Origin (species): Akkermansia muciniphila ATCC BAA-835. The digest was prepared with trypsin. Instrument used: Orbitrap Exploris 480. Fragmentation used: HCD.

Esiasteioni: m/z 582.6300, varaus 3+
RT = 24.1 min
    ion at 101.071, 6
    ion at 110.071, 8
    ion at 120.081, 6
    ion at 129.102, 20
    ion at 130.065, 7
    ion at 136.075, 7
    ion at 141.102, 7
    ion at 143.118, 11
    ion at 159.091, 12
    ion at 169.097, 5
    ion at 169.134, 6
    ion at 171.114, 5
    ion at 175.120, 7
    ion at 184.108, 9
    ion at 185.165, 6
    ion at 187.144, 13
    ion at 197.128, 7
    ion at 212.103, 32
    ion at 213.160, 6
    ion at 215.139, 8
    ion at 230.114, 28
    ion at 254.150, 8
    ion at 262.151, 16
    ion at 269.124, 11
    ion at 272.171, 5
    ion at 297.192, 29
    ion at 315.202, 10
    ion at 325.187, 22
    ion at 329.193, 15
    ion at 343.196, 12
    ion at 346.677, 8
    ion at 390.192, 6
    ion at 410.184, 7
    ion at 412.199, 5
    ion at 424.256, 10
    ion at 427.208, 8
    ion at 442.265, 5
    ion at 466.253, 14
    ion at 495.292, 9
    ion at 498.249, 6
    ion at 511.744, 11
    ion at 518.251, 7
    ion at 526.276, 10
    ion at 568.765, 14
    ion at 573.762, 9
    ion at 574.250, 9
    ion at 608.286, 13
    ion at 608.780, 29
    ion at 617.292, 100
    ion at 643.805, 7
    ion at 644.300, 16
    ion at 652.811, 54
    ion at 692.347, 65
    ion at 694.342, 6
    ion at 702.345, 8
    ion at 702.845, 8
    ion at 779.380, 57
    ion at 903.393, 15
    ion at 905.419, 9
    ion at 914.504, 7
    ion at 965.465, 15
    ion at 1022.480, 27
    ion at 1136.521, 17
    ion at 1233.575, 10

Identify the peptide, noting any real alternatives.
AGTLVAPNGWSPEHGPR
P(correct): 99%

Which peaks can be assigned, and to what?
y1 (175.120) | y2 (272.171) | y3 (329.193) | y4 (466.253) | y6 (692.347) | y6^2 (346.677) | y7 (779.380) | y7^2 (390.192) | y8 (965.465) | y9 (1022.480) | y9^2 (511.744) | y10 (1136.521) | y10^2 (568.765) | y11 (1233.575) | y11^2 (617.292) | y12^2 (652.811) | y13^2 (702.345) | b3 (230.114) | b4 (343.196) | b5 (442.265) | y11-H2O^2 (608.286) | y11-NH3^2 (608.780) | y12-H2O^2 (643.805) | y12-NH3^2 (644.300) | b3-H2O (212.103) | b4-H2O (325.187) | b5-H2O (424.256) | b6-H2O (495.292) | a2 (101.071) | a4 (315.202) | int AP-CO (141.102) | int VA-CO (143.118) | int AP (169.097) | int VA (171.114) | int LV-CO (185.165) | int TL-CO (187.144) | int TL-H2O (197.128) | int LV (213.160) | int TL (215.139) | int PNG (269.124) | immonium H (110.071) | immonium W (159.091) | y13^2+i (702.845)

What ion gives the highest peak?
The ion y11^2 accounts for m/z 617.292: the last 11 residues (PNGWSPEHGPR), charge 2+.

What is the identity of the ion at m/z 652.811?
m/z 652.811, ion y12^2, the last 12 residues (APNGWSPEHGPR), charge 2+.

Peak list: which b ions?
b3, b4 and b5.

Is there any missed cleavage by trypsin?
Zero.